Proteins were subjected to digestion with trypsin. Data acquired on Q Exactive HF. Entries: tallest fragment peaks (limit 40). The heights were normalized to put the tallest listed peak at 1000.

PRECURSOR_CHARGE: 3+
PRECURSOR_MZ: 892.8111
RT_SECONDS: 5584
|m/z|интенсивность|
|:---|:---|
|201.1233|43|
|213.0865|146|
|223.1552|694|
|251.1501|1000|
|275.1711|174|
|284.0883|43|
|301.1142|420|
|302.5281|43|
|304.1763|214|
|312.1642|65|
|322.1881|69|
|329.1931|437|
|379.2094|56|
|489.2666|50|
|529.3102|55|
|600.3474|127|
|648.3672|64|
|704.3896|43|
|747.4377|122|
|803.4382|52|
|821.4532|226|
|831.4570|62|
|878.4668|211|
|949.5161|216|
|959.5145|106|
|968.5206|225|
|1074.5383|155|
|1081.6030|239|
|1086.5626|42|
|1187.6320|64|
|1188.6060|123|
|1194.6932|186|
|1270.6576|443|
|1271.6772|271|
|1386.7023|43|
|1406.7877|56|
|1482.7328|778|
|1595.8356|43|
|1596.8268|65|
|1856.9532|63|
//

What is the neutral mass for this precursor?
2675.411 Da, which is the difference m/z − 1.00728 multiplied by 3.

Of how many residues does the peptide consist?
It has 25 residues.

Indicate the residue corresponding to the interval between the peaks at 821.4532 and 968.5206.
The difference is 147.0674, which corresponds to phenylalanine (F), residue mass 147.0684.

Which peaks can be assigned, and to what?
y6 648.37
y7 +V 747.44
y9 +AM 949.52
y10 +H 1086.56
y12 +PS 1270.66
y14 +PD 1482.73
y15 +L 1595.84
b2 +HL 251.15
b3 +A 322.19
b4 +G 379.21
b8 821.45
b9 +F 968.52
b10 +L 1081.60
b11 +L 1194.69
b3-H2O 304.18
b8-H2O 803.44
a2 223.16
int. TV 201.12
int. PD 213.09
y15 13C 1596.83

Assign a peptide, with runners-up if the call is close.
HLAGIETVFLLPDPSHAMVSSSLVR
How sure: near certain
Probable second peptide in the scan: NGEVDMVETGSQELIDQVKDVDGAK (3+), giving y3 275.17, b3 301.11, y5 489.27, y8 831.46, y9 959.51, y10 1074.54, y11 1187.63